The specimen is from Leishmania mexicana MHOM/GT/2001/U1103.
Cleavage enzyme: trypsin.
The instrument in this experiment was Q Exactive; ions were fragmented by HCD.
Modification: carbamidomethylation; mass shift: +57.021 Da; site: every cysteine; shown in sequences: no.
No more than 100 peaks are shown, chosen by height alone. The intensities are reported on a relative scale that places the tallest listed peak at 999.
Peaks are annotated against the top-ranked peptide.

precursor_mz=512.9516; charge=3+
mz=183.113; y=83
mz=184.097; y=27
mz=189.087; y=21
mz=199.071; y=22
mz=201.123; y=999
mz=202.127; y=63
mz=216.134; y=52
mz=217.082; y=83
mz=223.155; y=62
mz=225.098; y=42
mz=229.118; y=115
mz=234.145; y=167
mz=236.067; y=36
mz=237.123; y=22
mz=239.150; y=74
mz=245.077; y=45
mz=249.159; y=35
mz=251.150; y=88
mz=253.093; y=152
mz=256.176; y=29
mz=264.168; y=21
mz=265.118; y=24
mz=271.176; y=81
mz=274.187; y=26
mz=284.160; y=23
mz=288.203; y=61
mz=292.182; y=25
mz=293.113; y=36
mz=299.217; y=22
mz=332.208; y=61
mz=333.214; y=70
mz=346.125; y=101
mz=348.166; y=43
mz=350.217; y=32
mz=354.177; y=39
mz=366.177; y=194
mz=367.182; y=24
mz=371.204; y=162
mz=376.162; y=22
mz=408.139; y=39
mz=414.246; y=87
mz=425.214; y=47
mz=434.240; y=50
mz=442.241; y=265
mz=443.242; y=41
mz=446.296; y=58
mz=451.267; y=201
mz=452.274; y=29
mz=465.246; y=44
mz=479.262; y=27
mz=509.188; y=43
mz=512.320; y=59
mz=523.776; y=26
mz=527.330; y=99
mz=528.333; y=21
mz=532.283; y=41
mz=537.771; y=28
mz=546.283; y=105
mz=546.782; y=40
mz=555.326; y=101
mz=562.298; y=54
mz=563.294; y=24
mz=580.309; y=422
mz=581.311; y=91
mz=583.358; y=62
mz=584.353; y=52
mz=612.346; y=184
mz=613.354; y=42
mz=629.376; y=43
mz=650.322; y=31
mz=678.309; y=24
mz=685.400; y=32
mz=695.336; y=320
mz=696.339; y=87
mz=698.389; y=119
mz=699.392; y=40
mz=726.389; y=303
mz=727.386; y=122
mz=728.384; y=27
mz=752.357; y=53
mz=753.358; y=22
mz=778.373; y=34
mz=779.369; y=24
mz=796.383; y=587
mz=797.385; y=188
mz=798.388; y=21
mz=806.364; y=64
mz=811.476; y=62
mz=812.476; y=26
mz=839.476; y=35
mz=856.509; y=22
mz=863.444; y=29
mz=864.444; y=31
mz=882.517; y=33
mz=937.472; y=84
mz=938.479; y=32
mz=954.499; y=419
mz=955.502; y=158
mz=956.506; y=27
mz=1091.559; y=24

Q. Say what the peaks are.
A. 234.145: y2+ +SK, 333.214: y3+ +V, 446.296: y4+ +L, 583.358: y5+ +H, 292.182: y5++, 698.389: y6+ +D, 256.176: b2+ +VR, 371.204: b3+ +D, 442.241: b4+ +A, 555.326: b5+ +I, 612.346: b6+ +G, 726.389: b7+ +N, 839.476: b8+ +L, 954.499: b9+ +D, 1091.559: b10+ +H, 546.283: b10++, 216.134: y2-H2O+, 239.150: b2-NH3+, 354.177: b3-NH3+, 425.214: b4-NH3+, 937.472: b9-NH3+, 537.771: b10-NH3++, 414.246: a4+, 527.330: a5+, 584.353: a6+, 811.476: a8+, 350.217: internal HLV, 366.177: internal LDH, 465.246: internal DHLV, 479.262: internal LDHL, 367.182: internal LDH isotope, 443.242: b4+ isotope, 528.333: a5+ isotope, 546.782: b10++ isotope, 613.354: b6+ isotope, 699.392: y6+ isotope, 812.476: a8+ isotope, 938.479: b9-NH3+ isotope, 955.502: b9+ isotope, 956.506: b9+ 2nd isotope

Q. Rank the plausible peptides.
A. VRDAIGNLDHLVSK
Estimated probability: 90%
Close rivals: none found
Further peaks fit a co-eluting peptide: DLTDEYIR, charge 2, m/z 512.75; its peaks: 229.118: b2+, 288.203: y2+, 451.267: y3+, 580.309: y4+, 695.336: y5+, 796.383: y6+